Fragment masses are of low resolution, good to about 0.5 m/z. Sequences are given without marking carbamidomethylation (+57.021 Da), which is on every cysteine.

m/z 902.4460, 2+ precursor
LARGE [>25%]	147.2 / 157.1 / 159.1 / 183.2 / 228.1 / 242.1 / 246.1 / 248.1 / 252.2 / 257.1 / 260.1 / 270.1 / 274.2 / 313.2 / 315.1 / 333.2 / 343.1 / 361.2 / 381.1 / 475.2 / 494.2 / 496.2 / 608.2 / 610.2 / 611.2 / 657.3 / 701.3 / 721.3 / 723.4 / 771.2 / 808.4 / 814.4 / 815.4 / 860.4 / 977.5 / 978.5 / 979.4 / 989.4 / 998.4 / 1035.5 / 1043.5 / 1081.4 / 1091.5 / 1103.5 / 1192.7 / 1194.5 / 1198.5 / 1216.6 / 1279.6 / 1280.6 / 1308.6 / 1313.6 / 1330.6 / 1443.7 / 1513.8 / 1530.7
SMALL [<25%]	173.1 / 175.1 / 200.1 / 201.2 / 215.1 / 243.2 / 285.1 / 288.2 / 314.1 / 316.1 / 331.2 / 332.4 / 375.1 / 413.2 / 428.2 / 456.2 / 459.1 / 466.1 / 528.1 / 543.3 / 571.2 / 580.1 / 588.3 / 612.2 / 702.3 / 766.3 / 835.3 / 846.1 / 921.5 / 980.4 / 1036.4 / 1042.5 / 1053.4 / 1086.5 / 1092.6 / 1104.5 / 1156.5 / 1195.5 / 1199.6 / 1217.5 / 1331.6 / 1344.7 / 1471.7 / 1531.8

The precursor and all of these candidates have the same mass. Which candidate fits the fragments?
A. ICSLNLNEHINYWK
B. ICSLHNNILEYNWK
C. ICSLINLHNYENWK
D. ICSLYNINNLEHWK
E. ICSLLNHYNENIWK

Answer: A, ICSLNLNEHINYWK. Matching b and y ions: 23 for A, 13 for B, 15 for C, 13 for D and 13 for E.

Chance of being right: 0.99
Fragment assignments: [(147.2, "y1"), (159.1, "imm. W"), (246.1, "a2"), (274.2, "b2"), (315.1, "y2-H2O"), (333.2, "y2 or a3"), (343.1, "b3-H2O"), (361.2, "b3"), (456.2, "b4-H2O"), (496.2, "y3"), (571.2, "b5-NH3"), (588.3, "b5"), (610.2, "y4"), (611.2, "y4 isotope"), (701.3, "b6"), (723.4, "y5"), (815.4, "b7"), (846.1, "y13++"), (860.4, "y6"), (989.4, "y7"), (1081.4, "b9"), (1086.5, "y8-NH3"), (1103.5, "y8"), (1104.5, "y8 isotope"), (1194.5, "b10"), (1195.5, "b10 isotope"), (1216.6, "y9"), (1217.5, "y9 isotope"), (1308.6, "b11"), (1330.6, "y10"), (1331.6, "y10 isotope"), (1443.7, "y11"), (1471.7, "b12"), (1530.7, "y12"), (1531.8, "y12 isotope")]